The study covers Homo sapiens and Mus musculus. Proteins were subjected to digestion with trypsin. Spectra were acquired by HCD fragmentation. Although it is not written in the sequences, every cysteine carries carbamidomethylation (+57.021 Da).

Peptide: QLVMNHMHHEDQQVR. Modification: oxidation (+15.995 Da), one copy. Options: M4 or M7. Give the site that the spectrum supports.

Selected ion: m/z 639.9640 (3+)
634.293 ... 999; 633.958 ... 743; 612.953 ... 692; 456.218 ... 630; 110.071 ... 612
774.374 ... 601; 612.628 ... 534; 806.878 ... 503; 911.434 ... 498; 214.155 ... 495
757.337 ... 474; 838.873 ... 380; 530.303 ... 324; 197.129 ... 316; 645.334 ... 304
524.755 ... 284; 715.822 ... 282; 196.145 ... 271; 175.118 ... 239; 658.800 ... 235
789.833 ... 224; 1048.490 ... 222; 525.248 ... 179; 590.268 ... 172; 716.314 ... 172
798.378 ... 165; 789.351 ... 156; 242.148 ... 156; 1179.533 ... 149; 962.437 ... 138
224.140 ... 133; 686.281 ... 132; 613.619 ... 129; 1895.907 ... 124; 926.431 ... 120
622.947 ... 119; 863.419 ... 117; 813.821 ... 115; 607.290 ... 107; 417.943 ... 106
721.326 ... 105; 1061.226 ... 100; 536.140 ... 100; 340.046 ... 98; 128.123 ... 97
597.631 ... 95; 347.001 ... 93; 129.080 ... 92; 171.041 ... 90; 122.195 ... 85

The modification is placed on M4, which gives QLVM(+15.99)NHMHHEDQQVR. For y9²⁺ at 590.268, y10²⁺ at 658.800 and y11²⁺ at 715.822, M4 gives a match and placement on M7 gives none.

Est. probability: 99%
Fragment matches:
* 634.293 = precursor-NH3³⁺
* 633.958 = precursor-H2O³⁺
* 456.218 = y7²⁺
* 110.071 = H immonium
* 774.374 = y6
* 806.878 = y13-CH4SO²⁺
* 911.434 = y7
* 214.155 = a2
* 757.337 = y6-NH3
* 838.873 = y13²⁺
* 530.303 = y4
* 645.334 = y5
* 524.755 = y8²⁺
* 715.822 = y11²⁺
* 175.118 = y1
* 658.800 = y10²⁺
* 1048.490 = y8
* 590.268 = y9²⁺
* 789.351 = y12²⁺
* 242.148 = b2
* 1179.533 = y9
* 224.140 = b2-H2O
* 686.281 = b11-NH3²⁺